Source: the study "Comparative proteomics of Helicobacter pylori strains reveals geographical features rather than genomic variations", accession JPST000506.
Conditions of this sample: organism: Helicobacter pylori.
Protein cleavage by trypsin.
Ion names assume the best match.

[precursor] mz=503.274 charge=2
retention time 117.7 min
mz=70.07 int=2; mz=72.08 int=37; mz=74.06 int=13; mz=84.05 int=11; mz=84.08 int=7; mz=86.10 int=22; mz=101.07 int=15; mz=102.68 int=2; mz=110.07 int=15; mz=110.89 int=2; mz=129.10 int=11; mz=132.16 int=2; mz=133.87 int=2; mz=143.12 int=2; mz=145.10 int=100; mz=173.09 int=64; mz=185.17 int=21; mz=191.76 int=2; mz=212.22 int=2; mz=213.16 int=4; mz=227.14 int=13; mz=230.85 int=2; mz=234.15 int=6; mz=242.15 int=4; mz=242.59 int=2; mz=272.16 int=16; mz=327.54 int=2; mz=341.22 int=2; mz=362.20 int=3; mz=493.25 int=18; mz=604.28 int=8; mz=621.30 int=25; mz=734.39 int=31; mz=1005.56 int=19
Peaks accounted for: 234.15: y2 +SK, 362.20: y3 +Q, 493.25: y4 +M, 621.30: y5 +Q, 734.39: y6 +I, 173.09: b2 +TA, 272.16: b3 +V, 129.10: y1-18, 604.28: y5-17, 74.06: a1, 145.10: a2, 185.17: int VI-28, 213.16: int VI, 242.15: int IQ, 341.22: int VIQ, 72.08: V immonium, 84.05: Q-17 immonium, 84.08: K-17 immonium, 86.10: L/I immonium, 101.07: Q immonium
Suggested sequence: TAVIQMQSK
Confidence: 0.99
Runners-up: none found
PTMs: none; Observed mass: 1004.533 Da; Order not fixed by the main ion series: T1-A2, S8-K9